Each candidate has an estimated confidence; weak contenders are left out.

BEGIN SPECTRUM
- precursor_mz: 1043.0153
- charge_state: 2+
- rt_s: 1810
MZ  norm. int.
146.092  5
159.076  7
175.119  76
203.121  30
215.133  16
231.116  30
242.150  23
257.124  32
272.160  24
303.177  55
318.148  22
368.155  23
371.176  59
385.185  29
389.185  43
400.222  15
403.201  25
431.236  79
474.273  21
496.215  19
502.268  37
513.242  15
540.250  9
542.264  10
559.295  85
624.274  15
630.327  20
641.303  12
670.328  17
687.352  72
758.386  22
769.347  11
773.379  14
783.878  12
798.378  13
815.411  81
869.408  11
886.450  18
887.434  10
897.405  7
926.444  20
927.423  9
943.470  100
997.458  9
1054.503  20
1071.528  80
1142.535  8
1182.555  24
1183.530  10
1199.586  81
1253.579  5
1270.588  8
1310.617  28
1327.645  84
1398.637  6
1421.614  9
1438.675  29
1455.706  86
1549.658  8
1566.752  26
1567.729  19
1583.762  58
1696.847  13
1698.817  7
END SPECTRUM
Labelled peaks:
  175.119 y_1
  303.177 y_2
  431.236 y_3
  559.295 y_4
  687.352 y_5
  815.411 y_6
  943.470 y_7
  1071.528 y_8
  1199.586 y_9
  1327.645 y_10
  1455.706 y_11
  1583.762 y_12
  1696.847 y_13
  231.116 b_2
  318.148 b_3
  389.185 b_4
  502.268 b_5
  630.327 b_6
  758.386 b_7
  886.450 b_8
  542.264 y_4-17
  670.328 y_5-17
  798.378 y_6-17
  926.444 y_7-17
  1054.503 y_8-17
  1182.555 y_9-17
  1310.617 y_10-17
  1438.675 y_11-17
  783.878 y_12-17(2+)
  371.176 b_4-18
  203.121 a_2
  474.273 a_5
  159.076 int. SA
  242.150 int. LQ
  257.124 int. QQ
  272.160 int. SAL
  385.185 int. QQQ
  400.222 int. SALQ
  513.242 int. QQQQ
Match: MVSALQQQQQQQQQQQR
Posterior probability: 0.99
Close rivals: none
Molecular formula: C83H141N31O30S; Precursor error: -1.0 ppm; Taxon: Mus musculus; Observed mass: 2084.016 Da; Order not fixed by the main ion series: M1-V2

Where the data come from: The material is from Mus musculus. The sample: material: nuclear extract; extract: GFP-trap immunoprecipitate. Proteolysis was carried out with trypsin. Recorded with HCD fragmentation (instrument: Q Exactive HF-X).